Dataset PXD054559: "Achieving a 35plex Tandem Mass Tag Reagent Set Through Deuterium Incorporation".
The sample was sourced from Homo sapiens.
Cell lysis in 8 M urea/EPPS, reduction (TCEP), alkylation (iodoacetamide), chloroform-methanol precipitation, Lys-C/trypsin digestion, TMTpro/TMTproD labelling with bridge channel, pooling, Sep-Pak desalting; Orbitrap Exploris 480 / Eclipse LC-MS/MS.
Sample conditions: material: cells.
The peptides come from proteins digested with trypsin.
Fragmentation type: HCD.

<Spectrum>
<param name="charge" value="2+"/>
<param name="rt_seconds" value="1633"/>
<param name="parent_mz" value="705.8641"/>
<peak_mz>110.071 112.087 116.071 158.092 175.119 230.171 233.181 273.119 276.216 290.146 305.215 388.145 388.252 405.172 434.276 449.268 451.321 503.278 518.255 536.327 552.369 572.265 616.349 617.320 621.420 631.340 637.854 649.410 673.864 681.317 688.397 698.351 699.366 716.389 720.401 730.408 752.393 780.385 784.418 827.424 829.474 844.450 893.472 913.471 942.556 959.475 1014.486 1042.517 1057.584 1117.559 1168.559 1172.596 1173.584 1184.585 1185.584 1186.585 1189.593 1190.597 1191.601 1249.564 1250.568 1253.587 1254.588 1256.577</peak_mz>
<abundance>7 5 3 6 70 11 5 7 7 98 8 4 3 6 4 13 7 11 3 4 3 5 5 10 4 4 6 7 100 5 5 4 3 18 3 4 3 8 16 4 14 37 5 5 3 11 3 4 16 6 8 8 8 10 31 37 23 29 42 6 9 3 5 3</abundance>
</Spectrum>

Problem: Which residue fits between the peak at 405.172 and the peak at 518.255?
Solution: Measured gap 113.083 versus residue mass 113.084: a match to leucine or isoleucine (L/I).

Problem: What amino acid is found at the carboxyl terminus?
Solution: The residue is arginine (R).

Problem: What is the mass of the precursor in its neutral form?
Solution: Applying (m/z − 1.00728) × 2 yields 1409.714 Da.

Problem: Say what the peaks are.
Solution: 673.86 [parent-64^2], 290.15 [y2], 175.12 [y1], 844.45 [y7], 716.39 [b4-64], 1057.58 [b7-64], 829.47 [b5-64], 959.48 [y8], 503.28 [b2-64], 617.32 [b3-64], 305.22 [intact tag], 780.39 [b4], 273.12 [y2-17], 405.17 [y3], 158.09 [y1-17], 681.32 [b3], 112.09 [R-17 immonium], 893.47 [b5], 388.15 [y3-17], 631.34 [y5], 827.42 [y7-17], 730.41 [y6], 518.26 [y4], 942.56 [b6-64], 752.39 [a4]

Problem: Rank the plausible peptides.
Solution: [TMTpro]-M[Oxidation]DNVLIDDR (99%)